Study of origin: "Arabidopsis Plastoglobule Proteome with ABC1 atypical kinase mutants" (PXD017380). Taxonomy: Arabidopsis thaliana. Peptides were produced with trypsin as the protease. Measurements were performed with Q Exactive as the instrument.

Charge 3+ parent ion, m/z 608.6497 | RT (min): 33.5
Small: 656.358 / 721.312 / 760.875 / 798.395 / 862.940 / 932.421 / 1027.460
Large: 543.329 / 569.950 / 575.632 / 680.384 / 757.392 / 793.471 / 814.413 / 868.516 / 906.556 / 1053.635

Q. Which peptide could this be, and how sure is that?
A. VPNSDEEFLLHPATVR [99%]

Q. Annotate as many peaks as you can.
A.
y5	543.33
y15+++	575.63
y11++	656.36
y6	680.38
y13++	757.39
y7	793.47
y14++	814.41
y15++	862.94
y8	906.56
y9	1053.64